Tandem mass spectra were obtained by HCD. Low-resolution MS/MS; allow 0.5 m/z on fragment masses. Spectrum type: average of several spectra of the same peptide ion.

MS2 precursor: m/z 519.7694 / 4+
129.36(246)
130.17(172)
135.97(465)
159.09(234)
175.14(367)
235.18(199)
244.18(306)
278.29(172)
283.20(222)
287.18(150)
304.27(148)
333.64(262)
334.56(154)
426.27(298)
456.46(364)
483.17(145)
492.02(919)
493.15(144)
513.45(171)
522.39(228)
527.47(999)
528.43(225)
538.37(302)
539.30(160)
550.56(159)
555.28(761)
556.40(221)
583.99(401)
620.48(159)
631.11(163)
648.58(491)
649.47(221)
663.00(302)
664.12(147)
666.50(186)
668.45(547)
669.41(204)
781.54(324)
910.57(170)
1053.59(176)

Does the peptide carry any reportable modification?
No modification to report.

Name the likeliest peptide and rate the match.
- FRPHQMNAALELLENHR (prob. 0.99)

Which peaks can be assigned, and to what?
175.14 [y(1)+]; 278.29 [y(4)++]; 287.18 [b(2)-NH3+]; 304.27 [b(2)+]; 333.64 [b(5)++]; 426.27 [y(3)+]; 456.46 [b(7)++]; 492.02 [b(8)++]; 527.47 [b(9)++]; 538.37 [b(4)+]; 555.28 [y(4)+]; 556.40 [y(4)+ 13C]; 648.58 [b(11)++]; 666.50 [b(5)+]; 668.45 [y(5)+]; 669.41 [y(5)+ 13C]; 781.54 [y(6)+]; 910.57 [y(7)+]; 1053.59 [b(9)+]